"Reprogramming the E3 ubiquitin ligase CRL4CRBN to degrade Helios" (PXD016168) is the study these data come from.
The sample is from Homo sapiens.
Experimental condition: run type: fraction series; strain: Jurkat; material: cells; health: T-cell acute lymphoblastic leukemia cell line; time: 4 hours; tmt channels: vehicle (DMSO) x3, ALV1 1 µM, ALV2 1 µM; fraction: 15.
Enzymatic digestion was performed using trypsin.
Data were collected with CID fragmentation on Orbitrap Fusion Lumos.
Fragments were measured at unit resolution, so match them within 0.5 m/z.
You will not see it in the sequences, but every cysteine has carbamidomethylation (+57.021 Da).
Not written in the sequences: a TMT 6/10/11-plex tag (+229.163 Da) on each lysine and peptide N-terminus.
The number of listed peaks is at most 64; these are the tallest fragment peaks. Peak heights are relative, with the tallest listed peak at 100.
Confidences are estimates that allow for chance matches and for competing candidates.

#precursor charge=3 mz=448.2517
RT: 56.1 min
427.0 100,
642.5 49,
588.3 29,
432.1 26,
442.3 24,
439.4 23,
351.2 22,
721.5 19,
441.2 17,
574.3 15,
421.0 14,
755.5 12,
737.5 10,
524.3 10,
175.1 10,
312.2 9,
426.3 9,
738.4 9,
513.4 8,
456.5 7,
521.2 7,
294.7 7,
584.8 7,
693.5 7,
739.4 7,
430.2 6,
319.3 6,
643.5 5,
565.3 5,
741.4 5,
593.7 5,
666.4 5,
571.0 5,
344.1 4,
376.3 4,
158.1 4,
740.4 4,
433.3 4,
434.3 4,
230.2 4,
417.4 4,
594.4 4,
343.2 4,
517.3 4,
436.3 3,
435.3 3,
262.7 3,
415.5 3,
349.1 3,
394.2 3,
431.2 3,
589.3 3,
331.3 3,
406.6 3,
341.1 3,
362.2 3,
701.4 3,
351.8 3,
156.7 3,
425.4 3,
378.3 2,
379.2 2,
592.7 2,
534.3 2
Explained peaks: 175.1 = y1, 312.2 = y2, 441.2 = y3, 588.3 = y4, 294.7 = y4 2+, 701.4 = y5, 351.2 = y5 2+, 343.2 = b1, 456.5 = b2, 513.4 = b3, 642.5 = b4, 755.5 = b5, 584.8 = b8 2+, 439.4 = b2-NH3, 737.5 = b5-H2O, 442.3 = prec-H2O 3+, 589.3 = y4 13C, 643.5 = b4 13C
Putative peptide: LLGEIM[Oxidation]EHR
ID confidence: confident, 99%
Competing matches: none
Chemical formula: C55[13C]4H100N15[15N]O17S; Mass error: +4.1 ppm; Matched intensity: 41%; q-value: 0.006; Protein: Structural maintenance of chromosomes protein 6 (SMC6, Q96SB8); Residues: 918-926; Organism: Homo sapiens; Precursor neutral mass: 1341.733 Da